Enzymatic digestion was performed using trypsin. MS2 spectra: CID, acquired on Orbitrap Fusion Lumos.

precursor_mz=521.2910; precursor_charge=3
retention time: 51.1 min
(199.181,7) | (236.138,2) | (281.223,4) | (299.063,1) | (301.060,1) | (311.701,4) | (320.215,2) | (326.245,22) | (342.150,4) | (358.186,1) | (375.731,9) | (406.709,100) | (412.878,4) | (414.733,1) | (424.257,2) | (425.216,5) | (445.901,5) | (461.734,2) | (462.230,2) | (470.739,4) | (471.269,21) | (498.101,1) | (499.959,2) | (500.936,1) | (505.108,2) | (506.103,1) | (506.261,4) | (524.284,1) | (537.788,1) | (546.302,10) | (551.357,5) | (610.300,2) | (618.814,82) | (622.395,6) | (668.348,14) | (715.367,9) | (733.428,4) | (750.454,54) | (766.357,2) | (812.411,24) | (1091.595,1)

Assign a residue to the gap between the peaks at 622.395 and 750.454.
The observed gap, 128.059, agrees with the residue mass of glutamine (Q), 128.059.

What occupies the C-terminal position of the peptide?
R, that is, arginine.

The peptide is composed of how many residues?
A total of 14 residues.

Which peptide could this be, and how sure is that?
LLVPQAQPPM(+15.99)PAQR
Estimated confidence: 99%

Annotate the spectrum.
{"y4": 471.269, "y4++": 236.138, "y6++": 358.186, "y7": 812.411, "y7++": 406.709, "y8++": 470.739, "y9++": 506.261, "y11++": 618.814, "y11+++": 412.878, "y12++": 668.348, "y12+++": 445.901, "b3": 326.245, "b5": 551.357, "b6": 622.395, "b7": 750.454, "b10": 1091.595, "y8-NH3++": 462.230, "y11-NH3++": 610.300, "b7-NH3": 733.428, "a2": 199.181, "prec-CH4SO+++": 499.959, "int(PPM(+15.99))": 342.150, "int(PQAQ)": 425.216}